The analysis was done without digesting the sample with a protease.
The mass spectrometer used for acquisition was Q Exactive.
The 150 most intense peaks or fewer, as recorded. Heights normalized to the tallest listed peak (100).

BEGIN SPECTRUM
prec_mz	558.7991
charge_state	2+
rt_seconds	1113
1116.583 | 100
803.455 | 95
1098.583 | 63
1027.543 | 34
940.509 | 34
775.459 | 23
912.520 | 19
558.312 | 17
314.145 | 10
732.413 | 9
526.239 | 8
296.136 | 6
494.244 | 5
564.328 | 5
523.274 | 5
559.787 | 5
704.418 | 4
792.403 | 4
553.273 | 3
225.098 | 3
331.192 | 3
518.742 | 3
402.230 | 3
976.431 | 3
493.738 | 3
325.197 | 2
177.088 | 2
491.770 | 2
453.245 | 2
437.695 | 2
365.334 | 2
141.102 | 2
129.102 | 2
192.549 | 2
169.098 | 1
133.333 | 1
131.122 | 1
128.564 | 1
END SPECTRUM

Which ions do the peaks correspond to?
141.102 = a2, 169.098 = b2, 177.088 = y2, 225.098 = int(HS), 296.136 = y3-18, 314.145 = y3, 325.197 = b3, 331.192 = b7^2+, 402.230 = b9^2+, 523.274 = y11^2+, 553.273 = y6, 564.328 = b6, 704.418 = a8, 732.413 = b8, 775.459 = a9, 792.403 = y9, 803.455 = b9, 912.520 = a10, 940.509 = b10, 1027.543 = b11

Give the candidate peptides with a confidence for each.
APRPAAPAAHSA
Certainty: very high, 99%
Also possible: none in contention